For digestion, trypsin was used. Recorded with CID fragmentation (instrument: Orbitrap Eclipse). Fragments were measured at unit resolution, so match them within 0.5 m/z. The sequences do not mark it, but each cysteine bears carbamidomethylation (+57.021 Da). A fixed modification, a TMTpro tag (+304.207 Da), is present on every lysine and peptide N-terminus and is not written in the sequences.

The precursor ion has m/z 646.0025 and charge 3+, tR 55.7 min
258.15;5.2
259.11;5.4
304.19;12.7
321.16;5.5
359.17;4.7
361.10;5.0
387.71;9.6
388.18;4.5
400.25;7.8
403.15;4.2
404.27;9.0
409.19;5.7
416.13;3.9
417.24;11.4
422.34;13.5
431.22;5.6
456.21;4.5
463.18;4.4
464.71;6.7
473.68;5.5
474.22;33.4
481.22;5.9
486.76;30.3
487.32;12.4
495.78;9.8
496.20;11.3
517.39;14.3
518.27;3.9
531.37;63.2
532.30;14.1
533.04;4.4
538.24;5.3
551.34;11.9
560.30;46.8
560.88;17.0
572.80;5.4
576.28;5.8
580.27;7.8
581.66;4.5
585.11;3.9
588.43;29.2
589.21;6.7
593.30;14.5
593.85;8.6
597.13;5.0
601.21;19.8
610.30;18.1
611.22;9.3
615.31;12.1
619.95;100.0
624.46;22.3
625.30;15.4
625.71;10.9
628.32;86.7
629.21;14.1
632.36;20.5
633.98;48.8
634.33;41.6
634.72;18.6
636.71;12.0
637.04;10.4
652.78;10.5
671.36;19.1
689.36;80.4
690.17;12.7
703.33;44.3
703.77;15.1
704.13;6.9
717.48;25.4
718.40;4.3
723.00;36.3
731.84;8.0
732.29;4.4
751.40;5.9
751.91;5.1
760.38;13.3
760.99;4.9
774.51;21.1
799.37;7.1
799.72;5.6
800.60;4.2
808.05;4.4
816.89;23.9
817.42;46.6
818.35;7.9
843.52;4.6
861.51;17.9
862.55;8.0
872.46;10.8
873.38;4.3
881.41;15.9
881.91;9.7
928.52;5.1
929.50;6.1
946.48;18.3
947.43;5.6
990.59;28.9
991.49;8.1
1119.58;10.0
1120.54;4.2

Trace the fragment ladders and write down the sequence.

The precursor m/z of 646.0025 at charge 3+ translates to a neutral mass of 1934.986 Da.

Reading from the C-terminal end, the y series starts at water plus a proton (19.018):
y2 304.19: +285.17 = maybe E + R, or V + W; order not shown
y3 417.24: +113.05 = L/I
y4 474.22: +56.98 = G
y5 531.37: +57.15 = G
y6 632.36: +100.99 = T
y7 689.36: +57.00 = G
y8 817.42: +128.06 = Q
y9 946.48: +129.06 = E
The last y ion falls 989.51 short of MH+, which corresponds to an open gap

b series, reading in from the N-terminus, initial value a proton (1.007):
b1 404.27: +403.26 = V with the terminal +304.21
b2 517.39: +113.12 = L/I
b3 588.43: +71.04 = A
b4 717.48: +129.05 = E
b5 774.51: +57.03 = G
b6 861.51: +87.00 = S
b7 990.59: +129.08 = E
b8 1119.58: +128.99 = E

Together the steps give VLAEGSEEQGTGGL{285.17}, with each open stretch written as its mass. L = Leu or Ile.

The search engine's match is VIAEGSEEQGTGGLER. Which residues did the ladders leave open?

Gap 285.17 -> ER (285.144)
The whole peptide comes to 1934.987 Da, against 1934.986 measured.

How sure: very high
Labelled peaks: 304.19 (y2), 404.27 (b1), 409.19 (y8++), 417.24 (y3), 473.68 (y9++), 474.22 (y4), 517.39 (b2), 518.27 (b2 isotope), 531.37 (y5), 532.30 (y5 isotope), 538.24 (y10++), 551.34 (b8-H2O++), 560.30 (b8++), 588.43 (b3), 610.30 (y12++), 615.31 (y6-NH3 or b9-H2O++), 624.46 (b9++), 632.36 (y6), 652.78 (b10++), 671.36 (y7-H2O), 689.36 (y7), 690.17 (y7 isotope), 703.33 (b11++), 717.48 (b4), 718.40 (b4 isotope), 723.00 (b12-H2O++), 760.38 (b13++), 774.51 (b5), 816.89 (b14++), 817.42 (y8), 818.35 (y8 isotope), 843.52 (b6-H2O), 861.51 (b6), 862.55 (b6 isotope), 872.46 (b15-H2O++), 881.41 (b15++), 929.50 (y9-NH3), 946.48 (y9), 947.43 (y9 isotope), 990.59 (b7), 991.49 (b7 isotope), 1119.58 (b8), 1120.54 (b8 isotope)